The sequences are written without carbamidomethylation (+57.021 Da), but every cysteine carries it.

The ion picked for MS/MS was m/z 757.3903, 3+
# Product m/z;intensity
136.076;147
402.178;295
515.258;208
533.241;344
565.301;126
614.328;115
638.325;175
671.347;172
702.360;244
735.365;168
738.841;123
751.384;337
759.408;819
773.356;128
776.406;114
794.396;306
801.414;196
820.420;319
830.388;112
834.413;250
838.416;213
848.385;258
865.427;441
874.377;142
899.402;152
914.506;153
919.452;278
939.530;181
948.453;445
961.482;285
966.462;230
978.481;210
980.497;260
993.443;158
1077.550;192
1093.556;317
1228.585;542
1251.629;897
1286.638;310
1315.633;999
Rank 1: QLAVDEISVSSYLYHTLM[Oxidation]GK
Confidence: highly likely
Formula: C101H160N24O33S
Monoisotopic mass: 2269.1300 Da
Share of listed intensity explained: 47%
Bond coverage: 6 of 19
Residues whose order the peaks leave open: Q1-I7, S8-V9, S11-L13, T16-K20
Peak assignments: Imm-Y (136.076); int(YHT) (402.178); int(LYHT) (515.258); y5 (565.301); b6-H2O (638.325); y6 (702.360); y13(2+) (751.384); b8-H2O (838.416); y7-NH3 (848.385); y7 (865.427); y8-CH4SO (914.506); y8-NH3 (961.482); y10 (1228.585); y11-CH4SO (1251.629); y11 (1315.633)

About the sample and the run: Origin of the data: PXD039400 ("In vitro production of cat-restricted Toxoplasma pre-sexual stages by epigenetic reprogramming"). Organisms in this study: Homo sapiens and Toxoplasma gondii RH. The proteins were cleaved with trypsin. Acquired on Q Exactive HF.